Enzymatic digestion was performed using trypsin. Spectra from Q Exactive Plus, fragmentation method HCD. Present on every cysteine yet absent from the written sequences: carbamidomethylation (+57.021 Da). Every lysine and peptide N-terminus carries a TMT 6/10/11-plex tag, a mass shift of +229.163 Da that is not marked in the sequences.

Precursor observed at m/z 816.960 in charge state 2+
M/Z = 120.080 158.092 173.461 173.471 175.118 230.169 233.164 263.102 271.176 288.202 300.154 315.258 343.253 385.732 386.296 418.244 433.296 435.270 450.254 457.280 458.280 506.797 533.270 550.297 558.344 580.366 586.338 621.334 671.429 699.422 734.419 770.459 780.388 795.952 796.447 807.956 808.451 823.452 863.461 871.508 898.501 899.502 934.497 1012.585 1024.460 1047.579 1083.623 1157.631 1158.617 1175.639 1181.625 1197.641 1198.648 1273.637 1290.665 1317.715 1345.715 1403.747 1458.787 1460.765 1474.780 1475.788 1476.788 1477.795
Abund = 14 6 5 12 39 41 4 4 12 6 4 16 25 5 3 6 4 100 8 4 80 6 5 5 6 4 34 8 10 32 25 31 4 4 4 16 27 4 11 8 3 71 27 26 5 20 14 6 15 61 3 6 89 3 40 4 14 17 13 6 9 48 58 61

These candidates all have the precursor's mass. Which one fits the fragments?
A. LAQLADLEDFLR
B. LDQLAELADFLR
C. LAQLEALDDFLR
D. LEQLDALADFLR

LDQLAELADFLR, labeled B.

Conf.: 99%
Explained peaks:
120.080 → immonium F
158.092 → y1-NH3
175.118 → y1
230.169 → intact tag
263.102 → internal DF
271.176 → y2-NH3
288.202 → y2
300.154 → internal LAD
315.258 → a1
343.253 → b1
418.244 → y3-NH3
435.270 → y3
458.280 → b2
533.270 → y4-NH3
550.297 → y4
558.344 → a3
586.338 → b3
621.334 → y5
671.429 → a4
699.422 → b4
734.419 → y6
770.459 → b5
807.956 → p-H2O^2
808.451 → p-NH3^2
863.461 → y7
871.508 → a6
899.502 → b6
934.497 → y8
1012.585 → b7
1047.579 → y9
1083.623 → b8
1157.631 → y10-H2O
1158.617 → y10-NH3
1175.639 → y10
1181.625 → b9-NH3
1198.648 → b9
1273.637 → y11-NH3
1290.665 → y11
1317.715 → a10
1345.715 → b10
1458.787 → b11